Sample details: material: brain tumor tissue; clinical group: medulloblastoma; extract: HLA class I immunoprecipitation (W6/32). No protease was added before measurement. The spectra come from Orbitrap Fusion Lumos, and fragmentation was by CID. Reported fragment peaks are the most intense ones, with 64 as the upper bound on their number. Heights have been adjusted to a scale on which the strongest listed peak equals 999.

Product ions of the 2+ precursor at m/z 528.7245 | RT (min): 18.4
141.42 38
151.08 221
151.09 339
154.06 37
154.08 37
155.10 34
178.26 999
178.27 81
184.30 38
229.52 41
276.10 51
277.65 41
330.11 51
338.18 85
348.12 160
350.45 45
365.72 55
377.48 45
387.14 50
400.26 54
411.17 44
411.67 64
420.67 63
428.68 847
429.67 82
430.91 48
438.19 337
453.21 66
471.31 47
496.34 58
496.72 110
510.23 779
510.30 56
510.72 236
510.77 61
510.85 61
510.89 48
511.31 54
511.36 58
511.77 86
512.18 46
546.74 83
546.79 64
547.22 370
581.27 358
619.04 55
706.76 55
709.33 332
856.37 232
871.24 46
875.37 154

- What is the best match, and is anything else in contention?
  #1 AEM(+15.99)QAGDRY (confidence 99%)

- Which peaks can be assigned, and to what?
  {"y(2) +RY": 338.18, "y(3) +D": 453.21, "y(4) +G": 510.23, "y(5) +A": 581.27, "y(6) +Q": 709.33, "y(7) +M(+15.99)": 856.37, "y(7) 2+": 428.68, "b(3) +AEM(+15.99)": 348.12, "b(5) +QA": 547.22, "b(8) +GDR": 875.37, "b(8) 2+": 438.19, "b(3)-H2O": 330.11, "b(8)-NH3 2+": 429.67, "precursor-CH4SO 2+": 496.72, "internal M(+15.99)Q": 276.10}

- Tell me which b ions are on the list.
  b3, b5 and b8.